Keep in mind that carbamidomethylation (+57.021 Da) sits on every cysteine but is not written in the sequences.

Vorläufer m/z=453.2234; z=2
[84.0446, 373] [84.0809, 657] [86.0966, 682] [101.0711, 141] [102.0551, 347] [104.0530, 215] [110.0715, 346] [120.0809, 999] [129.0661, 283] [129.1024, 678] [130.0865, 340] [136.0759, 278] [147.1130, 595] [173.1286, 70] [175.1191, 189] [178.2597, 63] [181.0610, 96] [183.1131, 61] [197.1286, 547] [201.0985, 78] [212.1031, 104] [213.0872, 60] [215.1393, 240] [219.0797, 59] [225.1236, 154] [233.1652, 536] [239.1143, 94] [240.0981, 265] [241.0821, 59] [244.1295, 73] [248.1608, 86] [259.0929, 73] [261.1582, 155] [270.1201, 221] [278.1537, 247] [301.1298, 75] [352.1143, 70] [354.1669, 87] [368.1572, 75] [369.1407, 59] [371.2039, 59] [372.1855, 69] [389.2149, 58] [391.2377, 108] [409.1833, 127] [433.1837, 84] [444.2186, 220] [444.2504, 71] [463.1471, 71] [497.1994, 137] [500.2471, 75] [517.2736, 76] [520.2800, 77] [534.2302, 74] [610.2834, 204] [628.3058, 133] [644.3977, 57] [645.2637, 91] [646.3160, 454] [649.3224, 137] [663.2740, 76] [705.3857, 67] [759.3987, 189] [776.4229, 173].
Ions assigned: 147.1130: y1 +K; 278.1537: y2 +M; 391.2377: y3 +L; 520.2800: y4 +E; 649.3224: y5 +E; 129.1024: y1-H2O; 130.0865: y1-NH3; 239.1143: b2-H2O; 240.0981: b2-NH3; 368.1572: b3-H2O; 369.1407: b3-NH3; 497.1994: b4-H2O; 610.2834: b5-H2O; 101.0711: a1; 444.2186: p-H2O²⁺; 84.0446: imm. E-H2O; 84.0809: imm. K-NH3; 86.0966: imm. L/I; 102.0551: imm. E; 104.0530: imm. M
Top candidate: QQEELMK - very high, 99%
Modified residues: none | Elemental formula: C37H64N10O14S | Calculated mass: 904.4324 Da | Precursor mass error: -0.2 ppm | Backbone bonds with an ion: 5 of 6 | Taxon: Homo sapiens | Precursor neutral mass: 904.432 Da | Residues whose order the peaks leave open: none

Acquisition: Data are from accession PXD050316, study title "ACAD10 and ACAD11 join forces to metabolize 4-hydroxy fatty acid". Species: Homo sapiens. Sample conditions: material: cell lysate affinity pull-down; extract: anti-HA pull-down. The peptides result from digestion with trypsin. Data were collected with HCD fragmentation on Orbitrap Fusion Lumos.